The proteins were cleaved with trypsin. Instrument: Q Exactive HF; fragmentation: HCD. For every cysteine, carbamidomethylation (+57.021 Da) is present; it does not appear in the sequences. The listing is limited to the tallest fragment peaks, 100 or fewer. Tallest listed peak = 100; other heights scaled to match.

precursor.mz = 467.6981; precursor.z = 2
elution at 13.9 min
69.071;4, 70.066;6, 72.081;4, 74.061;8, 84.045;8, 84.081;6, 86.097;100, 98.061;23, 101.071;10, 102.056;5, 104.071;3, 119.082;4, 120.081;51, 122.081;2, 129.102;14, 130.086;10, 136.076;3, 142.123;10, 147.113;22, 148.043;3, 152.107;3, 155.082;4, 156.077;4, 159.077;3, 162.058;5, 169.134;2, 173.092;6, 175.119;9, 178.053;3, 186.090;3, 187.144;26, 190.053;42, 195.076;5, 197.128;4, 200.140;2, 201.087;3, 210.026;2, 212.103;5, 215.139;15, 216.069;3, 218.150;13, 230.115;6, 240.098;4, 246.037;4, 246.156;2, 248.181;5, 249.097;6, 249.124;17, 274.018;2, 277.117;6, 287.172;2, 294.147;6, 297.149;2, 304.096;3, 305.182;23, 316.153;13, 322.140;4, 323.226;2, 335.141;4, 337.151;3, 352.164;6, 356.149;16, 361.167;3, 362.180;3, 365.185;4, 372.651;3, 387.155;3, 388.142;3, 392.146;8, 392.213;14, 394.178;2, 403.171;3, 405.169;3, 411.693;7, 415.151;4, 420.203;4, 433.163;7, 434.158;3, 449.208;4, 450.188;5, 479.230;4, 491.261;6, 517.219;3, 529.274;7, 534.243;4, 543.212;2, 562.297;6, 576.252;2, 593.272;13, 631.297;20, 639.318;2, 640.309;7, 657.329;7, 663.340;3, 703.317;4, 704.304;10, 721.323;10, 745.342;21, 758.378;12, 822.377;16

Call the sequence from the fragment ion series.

With m/z 467.6981 and charge 2+, the precursor has a neutral mass of 933.382 Da.

y series, C-terminal residue first, counted from water plus a proton (19.018):
y1 175.119: +156.101 = R
y2 246.156: +71.037 = A
y4 534.243: +288.087 = a gap (could be C(+57.02) + Q, in either order)
y5 631.297: +97.054 = P
y6 745.342: +114.045 = N
Final y -> MH+: 189.05 = M(+15.99) with the terminal +42.01

Reading from the N-terminal end, the b series starts at a proton (1.007):
b1 190.053: +189.046 = M(+15.99) with the terminal +42.01
b2 304.096: +114.043 = N

Partial sequence: [+42.0106]-M[+15.9949]NP<gap 288.087>AR.

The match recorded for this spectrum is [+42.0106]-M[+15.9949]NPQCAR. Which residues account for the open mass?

288.087 Da is QC[+57.0215], whose residues add up to 288.089.
Peptide mass: 933.380 Da (calculated).

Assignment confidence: high
Peak labels: y1 175.119, y2 246.156, y4 534.243, y5 631.297, y5^2 316.153, y6 745.342, b1 190.053, b2 304.096, y4-17 517.219, b2-64 240.098, b3-64 337.151, a1 162.058, immonium P 70.066, immonium Q-17 84.045, immonium Q 101.071
Probable co-eluting peptide: ITQNNAM[+15.9949]K, charge 2, m/z 468.23; its peaks: y1 147.113, b2 215.139, y2 294.147, y3 365.185, y4 479.230, y5 593.272, y7 822.377